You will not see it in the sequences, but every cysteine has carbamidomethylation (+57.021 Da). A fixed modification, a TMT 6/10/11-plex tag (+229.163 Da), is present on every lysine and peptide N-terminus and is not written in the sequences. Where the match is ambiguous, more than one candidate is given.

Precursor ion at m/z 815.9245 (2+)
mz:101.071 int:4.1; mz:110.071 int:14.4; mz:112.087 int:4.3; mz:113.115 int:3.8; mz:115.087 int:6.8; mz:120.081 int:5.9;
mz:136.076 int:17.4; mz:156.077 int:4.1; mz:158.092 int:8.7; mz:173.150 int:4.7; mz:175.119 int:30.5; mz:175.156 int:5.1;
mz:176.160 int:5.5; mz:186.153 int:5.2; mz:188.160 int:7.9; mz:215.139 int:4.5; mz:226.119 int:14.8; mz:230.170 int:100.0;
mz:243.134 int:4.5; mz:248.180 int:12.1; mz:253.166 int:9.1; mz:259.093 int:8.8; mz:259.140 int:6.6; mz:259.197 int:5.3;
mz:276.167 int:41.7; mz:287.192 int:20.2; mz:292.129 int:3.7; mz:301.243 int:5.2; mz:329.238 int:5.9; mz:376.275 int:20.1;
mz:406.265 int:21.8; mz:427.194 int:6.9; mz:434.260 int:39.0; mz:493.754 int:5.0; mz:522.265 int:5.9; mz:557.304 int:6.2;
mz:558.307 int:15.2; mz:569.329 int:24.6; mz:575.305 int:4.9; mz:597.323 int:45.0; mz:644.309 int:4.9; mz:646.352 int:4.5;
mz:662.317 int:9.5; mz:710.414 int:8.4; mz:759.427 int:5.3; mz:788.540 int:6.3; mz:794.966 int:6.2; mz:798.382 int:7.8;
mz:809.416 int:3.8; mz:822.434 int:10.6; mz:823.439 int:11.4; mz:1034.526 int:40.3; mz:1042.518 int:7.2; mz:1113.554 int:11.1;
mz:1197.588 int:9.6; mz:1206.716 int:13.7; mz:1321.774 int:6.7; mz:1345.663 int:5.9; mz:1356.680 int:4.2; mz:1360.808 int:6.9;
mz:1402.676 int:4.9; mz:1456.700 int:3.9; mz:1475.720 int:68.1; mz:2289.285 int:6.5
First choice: GFYPQYGALETR, 99%
Modified residues: only the fixed ones
Formula: C73[13C]4H112N17[15N]O21
Theoretical neutral mass: 1629.8354 Da
Error: -0.6 ppm
Share of listed intensity explained: 59%
From protein: KN motif and ankyrin repeat domain-containing protein 2 (KANK2, Q63ZY3)
Location: 106-117
Precursor neutral mass: 1629.834 Da
Fragment ions: 175.12: y1, 276.17: y2, 646.35: y6, 809.42: y7, 1034.53: y9, 1197.59: y10, 287.19: b1, 434.26: b2, 597.32: b3, 822.43: b5, 1042.52: b7, 1113.55: b8, 158.09: y1-NH3, 259.14: y2-NH3, 259.20: a1, 406.27: a2, 569.33: a3, 215.14: LE-CO internal, 226.12: PQ internal, 243.13: LE internal, 292.13: QY internal, 101.07: Q immonium, 112.09: R-NH3 immonium, 120.08: F immonium, 136.08: Y immonium, 230.17: tag ion

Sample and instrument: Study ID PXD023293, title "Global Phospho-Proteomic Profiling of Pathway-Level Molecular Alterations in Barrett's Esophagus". Source species: Homo sapiens. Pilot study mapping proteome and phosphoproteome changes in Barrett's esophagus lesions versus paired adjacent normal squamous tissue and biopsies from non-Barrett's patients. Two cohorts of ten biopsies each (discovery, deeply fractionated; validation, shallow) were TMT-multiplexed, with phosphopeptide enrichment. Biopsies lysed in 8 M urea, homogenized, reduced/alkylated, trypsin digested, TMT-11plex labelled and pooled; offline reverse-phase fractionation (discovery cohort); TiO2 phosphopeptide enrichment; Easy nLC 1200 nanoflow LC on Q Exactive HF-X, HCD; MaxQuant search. Sample details: material: esophageal biopsy; multiplexed: Barrett's esophagus, paired adjacent normal and non-Barrett's control biopsies. Protease for the digest: trypsin. Spectra from Q Exactive HF-X. Charge deconvolution was applied to those fragments whose charge was readable.